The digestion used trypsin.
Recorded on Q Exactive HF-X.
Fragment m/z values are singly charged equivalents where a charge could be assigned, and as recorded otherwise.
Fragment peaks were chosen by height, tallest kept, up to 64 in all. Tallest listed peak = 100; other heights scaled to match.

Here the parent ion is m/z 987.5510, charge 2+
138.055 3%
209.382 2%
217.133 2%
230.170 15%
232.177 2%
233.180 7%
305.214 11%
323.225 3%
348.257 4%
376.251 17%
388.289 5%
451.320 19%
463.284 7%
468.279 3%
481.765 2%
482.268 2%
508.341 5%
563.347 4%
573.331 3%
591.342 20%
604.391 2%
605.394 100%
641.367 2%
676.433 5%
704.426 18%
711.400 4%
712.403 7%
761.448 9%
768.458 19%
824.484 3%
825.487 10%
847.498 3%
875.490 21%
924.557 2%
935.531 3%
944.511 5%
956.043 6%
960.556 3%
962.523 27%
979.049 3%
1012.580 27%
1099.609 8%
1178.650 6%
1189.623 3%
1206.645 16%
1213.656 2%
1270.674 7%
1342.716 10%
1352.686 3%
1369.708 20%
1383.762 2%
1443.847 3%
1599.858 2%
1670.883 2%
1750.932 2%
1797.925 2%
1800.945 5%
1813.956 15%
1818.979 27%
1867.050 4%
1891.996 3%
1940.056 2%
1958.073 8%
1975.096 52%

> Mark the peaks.
whole tag 305.214, a1+ 348.257, b1+ 376.251, y1+ 451.320, b2+ 463.284, y2+ 508.341, a3+ 563.347, b3-H2O+ 573.331, b3+ 591.342, y3+ 605.394, a4+ 676.433, b4+ 704.426, b5+ 761.448, y4+ 768.458, a6+ 847.498, b6+ 875.490, b7-H2O+ 944.511, b7+ 962.523, y6+ 1012.580, y7+ 1099.609, a9+ 1178.650, b9-NH3+ 1189.623, b9+ 1206.645, y8+ 1213.656, y9+ 1270.674, b10-NH3+ 1352.686, b10+ 1369.708, y10+ 1383.762

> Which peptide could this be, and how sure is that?
[TMTpro]-ASQLGNSPFYPGK[TMTpro] - 0.99

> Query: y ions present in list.
y1, y2, y3, y4, y6, y7, y8, y9 and y10.

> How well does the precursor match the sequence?
Expected m/z 987.5507; deviation +0.3 ppm.

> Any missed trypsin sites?
No missed sites.

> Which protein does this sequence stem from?
Nuclear pore complex protein Nup153 (NUP153, A0A9F5N4T6), residues 253 to 265.